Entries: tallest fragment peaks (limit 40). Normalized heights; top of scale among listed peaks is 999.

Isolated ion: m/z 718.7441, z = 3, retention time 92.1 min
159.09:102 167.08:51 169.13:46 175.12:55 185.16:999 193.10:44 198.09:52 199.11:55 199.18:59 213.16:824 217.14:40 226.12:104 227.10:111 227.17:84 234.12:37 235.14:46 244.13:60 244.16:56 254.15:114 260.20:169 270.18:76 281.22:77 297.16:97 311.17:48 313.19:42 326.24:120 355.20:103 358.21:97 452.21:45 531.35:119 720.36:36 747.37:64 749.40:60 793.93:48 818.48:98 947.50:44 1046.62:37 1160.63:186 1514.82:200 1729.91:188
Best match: LVIVGSAPEKDVQTWGTLLK
Conf.: good
Modifications: none; Monoisotopic mass: 2153.2096 Da; Mass error: +0.4 ppm; Intensity explained: 74%; Protein: EpsX protein (BG04_3443, A0A0B6AJH0); Location: 75-94; Protein's organism: Priestia megaterium; Observed mass: 2153.210 Da; Residues whose order the peaks leave open: L1-V2, G5-A7, P8-K10, D11-Q13, T14-W15, G16-L18, L19-K20
Peak assignments:
y2	260.20
y5	531.35
y7	818.48
y10	1160.63
y13	1514.82
y16	1729.91
b2	213.16
b3	326.24
y13-NH3^2	749.40
a2	185.16
internal PE-CO	199.11
internal LL-CO	199.18
internal PE	227.10
internal LL	227.17
internal KD	244.13
internal IVG	270.18
internal PEK	355.20
imm(W)	159.09

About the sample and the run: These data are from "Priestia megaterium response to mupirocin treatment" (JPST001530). Taxon: Priestia megaterium NBRC 15308 = ATCC 14581. The sample: strain: NBRC 15308 (ATCC 14581). Protein digestion was performed with trypsin. Data acquired on Q Exactive.